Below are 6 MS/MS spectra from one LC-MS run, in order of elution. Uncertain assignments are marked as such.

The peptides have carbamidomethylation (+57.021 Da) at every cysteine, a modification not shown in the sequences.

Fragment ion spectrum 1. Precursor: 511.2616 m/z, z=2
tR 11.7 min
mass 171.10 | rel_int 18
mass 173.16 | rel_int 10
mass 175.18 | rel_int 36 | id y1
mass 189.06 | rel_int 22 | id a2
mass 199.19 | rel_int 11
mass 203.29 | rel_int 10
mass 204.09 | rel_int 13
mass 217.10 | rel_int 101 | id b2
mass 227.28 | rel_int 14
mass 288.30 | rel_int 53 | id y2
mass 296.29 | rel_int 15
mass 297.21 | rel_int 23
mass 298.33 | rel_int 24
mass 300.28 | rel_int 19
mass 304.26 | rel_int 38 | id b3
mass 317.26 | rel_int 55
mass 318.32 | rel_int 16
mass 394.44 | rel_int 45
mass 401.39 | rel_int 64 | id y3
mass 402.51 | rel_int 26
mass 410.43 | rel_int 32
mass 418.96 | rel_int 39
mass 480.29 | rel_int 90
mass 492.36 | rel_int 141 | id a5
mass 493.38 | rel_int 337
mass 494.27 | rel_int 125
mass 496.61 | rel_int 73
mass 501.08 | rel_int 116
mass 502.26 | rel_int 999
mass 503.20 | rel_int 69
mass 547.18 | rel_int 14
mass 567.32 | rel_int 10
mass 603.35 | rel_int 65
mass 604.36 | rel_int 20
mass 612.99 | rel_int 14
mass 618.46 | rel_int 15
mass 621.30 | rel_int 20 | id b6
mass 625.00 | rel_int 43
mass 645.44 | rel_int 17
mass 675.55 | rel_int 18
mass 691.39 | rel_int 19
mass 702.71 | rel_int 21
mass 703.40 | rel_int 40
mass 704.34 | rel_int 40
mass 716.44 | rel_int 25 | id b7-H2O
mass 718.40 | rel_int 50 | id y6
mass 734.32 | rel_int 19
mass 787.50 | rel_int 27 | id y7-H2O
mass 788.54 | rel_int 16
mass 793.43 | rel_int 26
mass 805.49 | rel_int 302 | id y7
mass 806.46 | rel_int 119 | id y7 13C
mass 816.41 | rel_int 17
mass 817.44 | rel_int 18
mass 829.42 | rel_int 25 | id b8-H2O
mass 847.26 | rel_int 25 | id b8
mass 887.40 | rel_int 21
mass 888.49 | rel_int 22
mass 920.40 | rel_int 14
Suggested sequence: TDSDTTLIR [secure]

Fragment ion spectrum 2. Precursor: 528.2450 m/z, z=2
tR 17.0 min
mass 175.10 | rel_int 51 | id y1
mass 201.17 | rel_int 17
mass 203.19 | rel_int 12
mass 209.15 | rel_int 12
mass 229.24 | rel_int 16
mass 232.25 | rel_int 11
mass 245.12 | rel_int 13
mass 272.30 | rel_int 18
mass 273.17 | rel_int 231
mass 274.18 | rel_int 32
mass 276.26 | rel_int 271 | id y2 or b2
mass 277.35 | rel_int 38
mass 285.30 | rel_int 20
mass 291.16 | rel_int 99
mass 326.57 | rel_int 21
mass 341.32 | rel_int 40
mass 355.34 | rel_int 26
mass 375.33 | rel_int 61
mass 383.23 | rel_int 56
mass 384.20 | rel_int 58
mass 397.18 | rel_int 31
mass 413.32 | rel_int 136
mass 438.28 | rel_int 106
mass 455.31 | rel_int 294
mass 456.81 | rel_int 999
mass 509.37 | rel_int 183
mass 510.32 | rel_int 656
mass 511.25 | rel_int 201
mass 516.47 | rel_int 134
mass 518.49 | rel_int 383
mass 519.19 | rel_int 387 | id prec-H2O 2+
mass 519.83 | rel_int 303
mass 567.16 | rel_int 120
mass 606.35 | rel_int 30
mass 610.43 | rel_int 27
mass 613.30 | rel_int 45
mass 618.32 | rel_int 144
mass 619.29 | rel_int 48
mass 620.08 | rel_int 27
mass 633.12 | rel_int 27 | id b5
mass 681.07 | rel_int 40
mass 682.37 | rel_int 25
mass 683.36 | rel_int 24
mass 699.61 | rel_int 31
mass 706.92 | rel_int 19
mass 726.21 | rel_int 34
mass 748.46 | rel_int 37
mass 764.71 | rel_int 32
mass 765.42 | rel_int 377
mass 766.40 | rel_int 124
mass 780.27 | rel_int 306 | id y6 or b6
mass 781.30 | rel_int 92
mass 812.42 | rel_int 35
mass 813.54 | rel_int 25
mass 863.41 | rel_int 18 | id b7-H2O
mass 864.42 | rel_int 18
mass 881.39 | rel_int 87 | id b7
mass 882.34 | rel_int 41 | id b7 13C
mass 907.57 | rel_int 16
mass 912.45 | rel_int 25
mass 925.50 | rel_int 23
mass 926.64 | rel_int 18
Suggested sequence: M[Oxidation]QIEDFTR [uncertain]

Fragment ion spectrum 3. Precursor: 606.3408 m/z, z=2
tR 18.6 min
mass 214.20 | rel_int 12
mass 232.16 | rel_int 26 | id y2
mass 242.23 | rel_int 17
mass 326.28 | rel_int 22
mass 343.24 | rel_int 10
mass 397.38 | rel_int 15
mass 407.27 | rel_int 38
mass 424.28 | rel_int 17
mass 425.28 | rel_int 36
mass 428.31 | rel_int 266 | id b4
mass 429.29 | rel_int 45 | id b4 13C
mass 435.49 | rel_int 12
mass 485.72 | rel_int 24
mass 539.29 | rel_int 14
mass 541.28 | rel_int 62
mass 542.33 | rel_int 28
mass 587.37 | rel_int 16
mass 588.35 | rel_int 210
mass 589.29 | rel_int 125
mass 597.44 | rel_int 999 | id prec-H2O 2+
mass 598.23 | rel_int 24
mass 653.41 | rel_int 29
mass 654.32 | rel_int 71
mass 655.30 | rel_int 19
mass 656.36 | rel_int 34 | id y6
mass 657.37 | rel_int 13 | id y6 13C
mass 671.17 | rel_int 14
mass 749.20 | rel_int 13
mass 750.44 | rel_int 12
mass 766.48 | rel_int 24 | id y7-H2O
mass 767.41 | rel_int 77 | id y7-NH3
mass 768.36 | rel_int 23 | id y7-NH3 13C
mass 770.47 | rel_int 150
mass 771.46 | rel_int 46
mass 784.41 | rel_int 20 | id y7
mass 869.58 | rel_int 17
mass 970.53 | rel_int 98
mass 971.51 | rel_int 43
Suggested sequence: TVNLQVPDLGR [favoured]; TVNLQVDPLGR [outside chance]

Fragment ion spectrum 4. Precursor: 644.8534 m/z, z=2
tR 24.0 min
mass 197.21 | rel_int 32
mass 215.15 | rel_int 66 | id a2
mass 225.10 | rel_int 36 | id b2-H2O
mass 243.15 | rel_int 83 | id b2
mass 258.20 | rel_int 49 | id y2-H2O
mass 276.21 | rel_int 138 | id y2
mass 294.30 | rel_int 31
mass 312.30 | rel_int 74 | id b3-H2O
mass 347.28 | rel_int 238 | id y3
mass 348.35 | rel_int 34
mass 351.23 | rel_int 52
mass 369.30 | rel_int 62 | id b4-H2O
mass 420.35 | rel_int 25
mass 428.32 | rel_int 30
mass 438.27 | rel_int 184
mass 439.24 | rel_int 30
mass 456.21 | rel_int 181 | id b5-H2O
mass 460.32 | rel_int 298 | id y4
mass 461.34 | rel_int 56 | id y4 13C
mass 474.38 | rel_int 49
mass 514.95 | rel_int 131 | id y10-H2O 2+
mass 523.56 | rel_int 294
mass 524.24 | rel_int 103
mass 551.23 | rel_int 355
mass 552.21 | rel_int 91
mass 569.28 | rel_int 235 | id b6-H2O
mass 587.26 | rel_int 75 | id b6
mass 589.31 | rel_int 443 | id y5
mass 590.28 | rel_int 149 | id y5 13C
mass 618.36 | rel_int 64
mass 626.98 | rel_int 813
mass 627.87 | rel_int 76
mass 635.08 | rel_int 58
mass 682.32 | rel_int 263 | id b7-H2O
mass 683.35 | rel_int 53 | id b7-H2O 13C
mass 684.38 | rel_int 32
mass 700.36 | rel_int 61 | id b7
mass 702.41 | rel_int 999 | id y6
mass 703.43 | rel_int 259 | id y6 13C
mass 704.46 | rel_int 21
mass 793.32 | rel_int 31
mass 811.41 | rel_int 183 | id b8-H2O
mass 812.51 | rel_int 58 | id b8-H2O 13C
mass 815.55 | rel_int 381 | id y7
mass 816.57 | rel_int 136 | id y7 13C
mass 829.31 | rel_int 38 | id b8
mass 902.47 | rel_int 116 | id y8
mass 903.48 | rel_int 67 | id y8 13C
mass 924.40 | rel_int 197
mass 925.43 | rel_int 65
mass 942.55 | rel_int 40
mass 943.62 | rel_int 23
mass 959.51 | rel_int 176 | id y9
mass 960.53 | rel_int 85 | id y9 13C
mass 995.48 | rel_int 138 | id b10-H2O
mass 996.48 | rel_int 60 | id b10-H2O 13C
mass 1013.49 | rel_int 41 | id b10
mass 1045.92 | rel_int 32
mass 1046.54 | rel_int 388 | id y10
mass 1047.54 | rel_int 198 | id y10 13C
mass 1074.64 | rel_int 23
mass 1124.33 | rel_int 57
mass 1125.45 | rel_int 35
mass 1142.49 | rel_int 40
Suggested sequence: ELSGSILELAEK [secure]

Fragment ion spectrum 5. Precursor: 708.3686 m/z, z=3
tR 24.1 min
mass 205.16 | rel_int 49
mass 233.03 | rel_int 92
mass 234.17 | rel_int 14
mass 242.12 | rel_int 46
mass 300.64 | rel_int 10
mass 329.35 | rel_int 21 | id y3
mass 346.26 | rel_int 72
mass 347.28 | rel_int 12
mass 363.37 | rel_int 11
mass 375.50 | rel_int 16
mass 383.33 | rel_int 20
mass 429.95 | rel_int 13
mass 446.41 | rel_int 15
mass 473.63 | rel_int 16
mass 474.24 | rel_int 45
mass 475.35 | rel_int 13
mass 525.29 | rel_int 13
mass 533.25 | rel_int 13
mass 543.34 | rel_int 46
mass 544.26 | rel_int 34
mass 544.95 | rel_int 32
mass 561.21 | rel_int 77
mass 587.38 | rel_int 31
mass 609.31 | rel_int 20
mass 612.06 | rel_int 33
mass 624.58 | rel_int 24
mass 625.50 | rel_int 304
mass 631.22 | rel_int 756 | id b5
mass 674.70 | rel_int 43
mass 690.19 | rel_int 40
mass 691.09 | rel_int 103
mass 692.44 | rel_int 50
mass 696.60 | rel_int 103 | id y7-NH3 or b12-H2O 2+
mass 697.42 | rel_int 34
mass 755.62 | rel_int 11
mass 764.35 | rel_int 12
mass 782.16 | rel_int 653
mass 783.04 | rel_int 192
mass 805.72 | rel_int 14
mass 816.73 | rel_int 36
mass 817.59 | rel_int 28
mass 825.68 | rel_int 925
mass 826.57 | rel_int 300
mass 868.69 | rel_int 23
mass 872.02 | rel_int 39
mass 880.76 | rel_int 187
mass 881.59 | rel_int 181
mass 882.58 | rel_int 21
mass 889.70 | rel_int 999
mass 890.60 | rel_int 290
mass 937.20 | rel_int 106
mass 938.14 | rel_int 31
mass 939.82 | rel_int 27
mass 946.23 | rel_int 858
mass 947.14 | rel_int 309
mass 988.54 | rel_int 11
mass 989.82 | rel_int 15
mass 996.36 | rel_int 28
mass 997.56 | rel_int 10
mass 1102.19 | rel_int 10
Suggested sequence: DDIMRLDDTVHVVIATPGR [probable]

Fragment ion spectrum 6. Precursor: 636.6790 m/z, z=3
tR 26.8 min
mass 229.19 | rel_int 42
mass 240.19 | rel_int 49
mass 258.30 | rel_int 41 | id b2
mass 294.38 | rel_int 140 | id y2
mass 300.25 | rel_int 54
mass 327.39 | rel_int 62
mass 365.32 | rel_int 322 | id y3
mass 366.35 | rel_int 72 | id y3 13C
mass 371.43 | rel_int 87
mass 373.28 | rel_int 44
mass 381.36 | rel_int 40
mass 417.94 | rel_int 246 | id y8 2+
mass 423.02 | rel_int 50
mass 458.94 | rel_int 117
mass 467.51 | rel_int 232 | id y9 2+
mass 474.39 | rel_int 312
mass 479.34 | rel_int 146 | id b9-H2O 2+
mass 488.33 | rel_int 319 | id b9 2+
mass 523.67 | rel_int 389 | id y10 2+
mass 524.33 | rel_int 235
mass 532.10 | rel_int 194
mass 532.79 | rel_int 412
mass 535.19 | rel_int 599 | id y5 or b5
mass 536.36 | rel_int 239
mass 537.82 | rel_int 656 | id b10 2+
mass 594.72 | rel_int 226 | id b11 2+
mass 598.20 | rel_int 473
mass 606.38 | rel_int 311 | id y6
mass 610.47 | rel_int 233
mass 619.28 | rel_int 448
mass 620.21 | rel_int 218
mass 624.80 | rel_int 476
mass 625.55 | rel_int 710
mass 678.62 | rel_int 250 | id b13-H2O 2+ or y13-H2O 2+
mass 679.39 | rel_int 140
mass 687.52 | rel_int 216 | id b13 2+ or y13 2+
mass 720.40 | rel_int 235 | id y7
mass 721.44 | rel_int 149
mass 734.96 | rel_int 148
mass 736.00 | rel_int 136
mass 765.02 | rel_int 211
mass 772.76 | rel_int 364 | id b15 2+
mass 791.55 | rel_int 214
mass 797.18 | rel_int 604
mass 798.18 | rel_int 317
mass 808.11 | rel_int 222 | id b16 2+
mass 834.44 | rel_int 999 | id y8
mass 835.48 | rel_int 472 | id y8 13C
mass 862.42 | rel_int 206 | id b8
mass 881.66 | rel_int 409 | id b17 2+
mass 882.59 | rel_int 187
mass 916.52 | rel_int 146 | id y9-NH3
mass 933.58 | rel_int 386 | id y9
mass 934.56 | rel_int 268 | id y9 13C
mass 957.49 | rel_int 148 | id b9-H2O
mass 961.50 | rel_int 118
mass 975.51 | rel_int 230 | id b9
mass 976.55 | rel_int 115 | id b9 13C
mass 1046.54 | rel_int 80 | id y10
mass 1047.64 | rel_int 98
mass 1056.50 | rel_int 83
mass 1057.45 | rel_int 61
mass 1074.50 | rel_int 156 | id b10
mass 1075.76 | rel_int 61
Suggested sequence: EKYGGIDVLVNNAGIAFK [secure]

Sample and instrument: Sample organism: Xenopus laevis. Recorded for this sample: material: oocytes; extract: glutathione pull-down, in-gel tryptic digest. Cleaved with trypsin. Measurements were performed with LTQ Orbitrap Velos as the instrument. Fragment m/z values are accurate only to about 0.5.